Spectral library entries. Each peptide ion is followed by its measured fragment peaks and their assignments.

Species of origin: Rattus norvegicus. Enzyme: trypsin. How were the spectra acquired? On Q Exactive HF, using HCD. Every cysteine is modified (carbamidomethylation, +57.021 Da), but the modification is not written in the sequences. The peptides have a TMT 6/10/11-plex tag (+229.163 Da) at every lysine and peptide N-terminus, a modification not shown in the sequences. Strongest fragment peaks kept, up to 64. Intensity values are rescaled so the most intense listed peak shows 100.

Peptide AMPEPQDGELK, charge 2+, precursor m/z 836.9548
1) {137.959, 3}
2) {173.150, 4}
3) {175.119, 4}
4) {175.157, 4}
5) {226.119, 3} <internal PQ>
6) {230.171, 50} <cleaved tag>
7) {248.183, 4}
8) {273.212, 12} <a1>
9) {301.208, 57} <b1>
10) {304.314, 4}
11) {341.145, 3} <internal PQD>
12) {359.213, 3}
13) {376.276, 39} <y1>
14) {404.253, 21} <a2>
15) {431.247, 3}
16) {432.179, 3}
17) {432.249, 100} <b2>
18) {489.360, 22} <y2>
19) {506.285, 3}
20) {508.285, 12} <y7++>
21) {558.350, 3}
22) {619.367, 7}
23) {621.335, 5} <y9++>
24) {630.347, 7} <a4>
25) {636.432, 4}
26) {657.349, 3}
27) {658.345, 43} <b4>
28) {675.426, 58} <y4>
29) {686.852, 7} <y10++>
30) {723.381, 4}
31) {758.863, 3}
32) {790.460, 8} <y5>
33) {790.869, 5}
34) {799.084, 3}
35) {805.089, 17}
36) {805.425, 7}
37) {808.470, 3}
38) {811.084, 4}
39) {814.354, 9}
40) {814.872, 4}
41) {819.490, 3}
42) {821.374, 4}
43) {827.384, 4}
44) {827.967, 11}
45) {828.453, 15}
46) {828.940, 5}
47) {831.446, 3}
48) {883.457, 3} <b6>
49) {918.513, 3} <y6>
50) {994.487, 3}
51) {997.498, 3}
52) {998.484, 32} <b7>
53) {1015.565, 52} <y7>
54) {1126.596, 3} <y8-H2O>
55) {1144.609, 4} <y8>
56) {1184.544, 9} <b9>
57) {1241.661, 67} <y9>
58) {1297.629, 6} <b10>
59) {1372.698, 11} <y10>
60) {1443.723, 8}
61) {1498.743, 4}
62) {1514.778, 9}
63) {1515.780, 19}
64) {1516.778, 22}
How sure: 99%